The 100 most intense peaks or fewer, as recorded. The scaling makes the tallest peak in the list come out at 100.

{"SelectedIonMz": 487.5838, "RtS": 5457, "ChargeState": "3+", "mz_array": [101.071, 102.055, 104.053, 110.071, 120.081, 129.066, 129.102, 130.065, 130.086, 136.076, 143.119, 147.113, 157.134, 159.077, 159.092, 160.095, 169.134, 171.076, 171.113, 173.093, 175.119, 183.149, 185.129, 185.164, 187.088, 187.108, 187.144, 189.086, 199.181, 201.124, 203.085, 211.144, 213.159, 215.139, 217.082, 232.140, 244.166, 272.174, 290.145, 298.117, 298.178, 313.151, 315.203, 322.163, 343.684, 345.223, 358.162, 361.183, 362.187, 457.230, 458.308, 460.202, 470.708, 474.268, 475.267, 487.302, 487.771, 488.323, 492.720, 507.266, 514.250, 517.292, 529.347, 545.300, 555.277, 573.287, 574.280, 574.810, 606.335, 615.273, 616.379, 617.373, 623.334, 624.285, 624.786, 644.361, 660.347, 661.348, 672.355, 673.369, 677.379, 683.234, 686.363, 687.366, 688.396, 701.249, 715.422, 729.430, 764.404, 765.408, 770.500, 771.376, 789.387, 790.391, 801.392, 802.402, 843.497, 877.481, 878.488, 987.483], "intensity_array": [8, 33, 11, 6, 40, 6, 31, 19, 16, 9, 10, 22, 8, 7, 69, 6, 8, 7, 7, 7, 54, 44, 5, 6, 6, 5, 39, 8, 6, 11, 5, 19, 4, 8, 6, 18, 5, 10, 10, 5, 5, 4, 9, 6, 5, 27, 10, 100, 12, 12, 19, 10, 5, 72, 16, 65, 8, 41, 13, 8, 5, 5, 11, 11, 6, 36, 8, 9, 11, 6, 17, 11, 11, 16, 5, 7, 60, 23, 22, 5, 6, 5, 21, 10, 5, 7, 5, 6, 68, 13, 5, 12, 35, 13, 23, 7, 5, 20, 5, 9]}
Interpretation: SKDELVEWLADR
ID confidence: high
Precursor mass error: -0.8 ppm; Bonds covered: 8 of 11; Precursor neutral mass: 1459.730 Da
Ion assignments: 175.119 y1, 290.145 y2, 361.183 y3, 474.268 y4, 660.347 y5, 789.387 y6, 460.202 b4, 573.287 b5, 672.355 b6, 801.392 b7, 987.483 b8, 322.163 y5-NH3++, 771.376 y6-H2O, 313.151 b3-H2O, 555.277 b5-H2O, 644.361 a6, 358.162 int DEL, 457.230 int DELV, 102.055 imm E, 159.092 imm W, 160.095 imm W 13C, 362.187 y3 13C, 475.267 y4 13C, 661.348 y5 13C, 790.391 y6 13C, 802.402 b7 13C

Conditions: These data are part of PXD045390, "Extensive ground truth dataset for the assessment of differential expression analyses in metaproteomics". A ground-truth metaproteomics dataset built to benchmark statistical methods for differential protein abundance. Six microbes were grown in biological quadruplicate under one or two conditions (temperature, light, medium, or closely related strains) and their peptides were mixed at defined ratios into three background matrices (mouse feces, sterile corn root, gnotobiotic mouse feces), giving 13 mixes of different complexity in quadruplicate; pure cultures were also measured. The peptides come from proteins digested with trypsin. Data were collected with HCD fragmentation on Orbitrap Exploris 480.